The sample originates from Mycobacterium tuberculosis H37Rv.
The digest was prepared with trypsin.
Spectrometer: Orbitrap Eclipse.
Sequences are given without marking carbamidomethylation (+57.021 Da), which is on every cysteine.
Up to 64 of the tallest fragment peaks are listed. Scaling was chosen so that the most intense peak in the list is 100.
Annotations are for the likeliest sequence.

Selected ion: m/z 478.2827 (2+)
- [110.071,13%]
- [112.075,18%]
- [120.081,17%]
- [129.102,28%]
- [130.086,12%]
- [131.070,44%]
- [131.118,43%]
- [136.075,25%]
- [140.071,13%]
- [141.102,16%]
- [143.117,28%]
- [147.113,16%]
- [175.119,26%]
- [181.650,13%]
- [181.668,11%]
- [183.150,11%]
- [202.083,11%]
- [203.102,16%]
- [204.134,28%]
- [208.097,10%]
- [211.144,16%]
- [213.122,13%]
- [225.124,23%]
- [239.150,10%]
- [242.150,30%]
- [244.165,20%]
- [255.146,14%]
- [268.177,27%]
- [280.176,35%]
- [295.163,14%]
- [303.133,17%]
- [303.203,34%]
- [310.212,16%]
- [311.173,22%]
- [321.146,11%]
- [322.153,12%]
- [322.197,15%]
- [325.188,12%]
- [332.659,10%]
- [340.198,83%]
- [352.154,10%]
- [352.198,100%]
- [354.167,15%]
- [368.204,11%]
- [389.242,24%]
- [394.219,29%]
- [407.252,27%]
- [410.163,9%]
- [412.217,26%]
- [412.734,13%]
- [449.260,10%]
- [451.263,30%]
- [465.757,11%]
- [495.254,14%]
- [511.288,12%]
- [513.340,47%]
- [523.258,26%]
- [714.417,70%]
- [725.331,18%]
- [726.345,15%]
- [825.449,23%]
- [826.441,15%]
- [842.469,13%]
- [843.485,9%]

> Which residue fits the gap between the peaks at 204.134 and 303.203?
The observed gap, 99.069, agrees with the residue mass of valine (V), 99.068.

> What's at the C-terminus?
The residue is lysine (K).

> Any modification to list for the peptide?
None to report.

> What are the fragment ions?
{"y1": 147.113, "y2": 204.134, "y3": 303.203, "y5": 513.340, "y7": 714.417, "y8": 842.469, "b2": 242.150, "y1-H2O": 129.102, "y1-NH3": 130.086, "y8-NH3": 825.449, "y8-H2O^2": 412.734, "b2-NH3": 225.124, "b3-H2O": 311.173, "b5-NH3": 523.258, "internal-PLV": 310.212, "internal-NPL": 325.188, "internal-SNPL": 412.217}

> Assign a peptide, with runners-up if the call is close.
LQSNPLVGK (very strong)

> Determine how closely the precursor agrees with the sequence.
Taking 478.2822 as the calculated m/z, the error equals +1.1 ppm.